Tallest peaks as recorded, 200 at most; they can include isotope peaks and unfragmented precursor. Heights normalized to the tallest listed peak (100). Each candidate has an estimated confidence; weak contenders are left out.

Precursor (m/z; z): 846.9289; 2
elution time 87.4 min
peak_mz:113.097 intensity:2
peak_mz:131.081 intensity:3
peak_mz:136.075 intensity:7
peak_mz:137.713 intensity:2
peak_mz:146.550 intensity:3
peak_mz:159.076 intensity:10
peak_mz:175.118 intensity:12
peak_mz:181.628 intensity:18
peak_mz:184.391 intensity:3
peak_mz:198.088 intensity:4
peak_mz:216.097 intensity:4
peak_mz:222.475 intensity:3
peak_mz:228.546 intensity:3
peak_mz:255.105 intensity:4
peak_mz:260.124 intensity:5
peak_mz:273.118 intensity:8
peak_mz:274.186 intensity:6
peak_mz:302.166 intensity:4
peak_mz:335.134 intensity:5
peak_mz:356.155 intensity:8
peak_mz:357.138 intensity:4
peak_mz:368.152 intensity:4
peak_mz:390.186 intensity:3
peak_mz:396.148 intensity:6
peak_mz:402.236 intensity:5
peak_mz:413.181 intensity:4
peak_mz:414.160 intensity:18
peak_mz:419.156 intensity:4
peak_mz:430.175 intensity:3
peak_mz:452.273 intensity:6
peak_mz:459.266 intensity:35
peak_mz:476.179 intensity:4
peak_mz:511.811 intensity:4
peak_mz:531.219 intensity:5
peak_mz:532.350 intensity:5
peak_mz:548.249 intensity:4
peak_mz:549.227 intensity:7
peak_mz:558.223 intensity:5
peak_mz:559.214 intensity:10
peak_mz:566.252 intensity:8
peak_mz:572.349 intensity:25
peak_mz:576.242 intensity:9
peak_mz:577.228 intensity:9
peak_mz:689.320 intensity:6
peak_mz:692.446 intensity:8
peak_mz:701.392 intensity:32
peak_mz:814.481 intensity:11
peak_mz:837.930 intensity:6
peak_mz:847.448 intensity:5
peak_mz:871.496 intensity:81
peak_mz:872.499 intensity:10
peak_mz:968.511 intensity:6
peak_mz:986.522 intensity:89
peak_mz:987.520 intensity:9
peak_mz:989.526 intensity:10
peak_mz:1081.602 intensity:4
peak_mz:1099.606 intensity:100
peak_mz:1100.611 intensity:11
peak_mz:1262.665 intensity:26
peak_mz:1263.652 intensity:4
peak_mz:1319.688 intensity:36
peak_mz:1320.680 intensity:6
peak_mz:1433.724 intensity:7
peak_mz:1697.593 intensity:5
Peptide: TGTNGYLDGLEIGQVR
Est. probability: 99%
Mods: none
Chemical formula: C72H117N21O26
Calculated monoisotopic mass: 1691.8479 Da
Precursor error: -2.7 ppm
Matched intensity: 80%
Bonds covered: 13 of 15
From protein: ATP synthase subunit alpha, chloroplastic (atpA, P56757)
Species: Arabidopsis thaliana
Peptide ends: one end was not made by the enzyme
Peak annotations:
131.081: a2
136.075: Imm-Y
159.076: b2
175.118: y1
198.088: TN-H2O internal
216.097: TN internal
255.105: GTN-H2O internal
260.124: b3
273.118: GTN internal
274.186: y2
335.134: NGY internal
356.155: b4-H2O
357.138: b4-NH3
413.181: b5-H2O
414.160: b5-NH3
459.266: y4
572.349: y5
576.242: b6-H2O
577.228: b6-NH3
689.320: b7-H2O
701.392: y6
814.481: y7
837.930: prec-H2O²⁺
871.496: y8
872.499: y8 iso1
968.511: y9-H2O
986.522: y9
987.520: y9 iso1
1081.602: y10-H2O
1099.606: y10
1100.611: y10 iso1
1262.665: y11
1319.688: y12
1320.680: y12 iso1
1433.724: y13

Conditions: Sample from Arabidopsis thaliana. Experimental condition: genotype: DCS2 overexpression (YFP tag); treatment: immunoprecipitation bait DCS2 (YFP tag). The digest was prepared with trypsin. Acquisition: HCD on Orbitrap Fusion.